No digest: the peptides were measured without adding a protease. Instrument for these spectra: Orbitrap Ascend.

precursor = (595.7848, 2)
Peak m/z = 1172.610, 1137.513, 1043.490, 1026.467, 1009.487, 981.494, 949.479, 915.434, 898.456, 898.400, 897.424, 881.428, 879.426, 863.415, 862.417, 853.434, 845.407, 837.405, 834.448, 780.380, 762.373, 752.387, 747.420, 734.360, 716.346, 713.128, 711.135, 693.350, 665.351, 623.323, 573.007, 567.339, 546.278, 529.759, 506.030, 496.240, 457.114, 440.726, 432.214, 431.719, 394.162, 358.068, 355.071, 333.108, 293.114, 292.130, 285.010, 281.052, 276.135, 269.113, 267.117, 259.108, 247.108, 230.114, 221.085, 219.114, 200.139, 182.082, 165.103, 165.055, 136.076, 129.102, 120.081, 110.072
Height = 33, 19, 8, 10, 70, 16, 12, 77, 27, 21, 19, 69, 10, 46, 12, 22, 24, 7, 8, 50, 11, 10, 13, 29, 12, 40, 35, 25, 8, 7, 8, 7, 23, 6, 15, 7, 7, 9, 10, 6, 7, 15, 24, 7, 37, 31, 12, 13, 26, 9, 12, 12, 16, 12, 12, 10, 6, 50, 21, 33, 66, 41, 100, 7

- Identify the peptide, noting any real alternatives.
  FQNRFSTQY
Confidence: 0.99

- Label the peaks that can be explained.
  immonium F (120.081) | y7 (915.434) | b8 (1009.487) | b7 (881.428) | immonium Y (136.076) | y1 (182.082) | b6 (780.380) | b7-H2O (863.415) | y2-NH3 (293.114) | y2-H2O (292.130) | b2 (276.135) | b5 (693.350) | b4 (546.278) | a7 (853.434) | y7-NH3 (898.400) | y7-H2O (897.424) | a8 (981.494) | int TQ (230.114) | b2-NH3 (259.108) | b6-H2O (762.373) | b7-H2O++ (432.214) | a6 (752.387) | y8-NH3 (1026.467) | y8 (1043.490) | a5 (665.351) | y3-NH3 (394.162) | b8-H2O++ (496.240)

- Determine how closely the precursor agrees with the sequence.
  Calc. m/z 595.7831, error +2.9 ppm.

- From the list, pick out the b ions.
  b2, b4, b5, b6, b7 and b8.

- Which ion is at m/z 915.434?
  m/z 915.434 is identified as y7, representing the last 7 residues (NRFSTQY), charge 1+.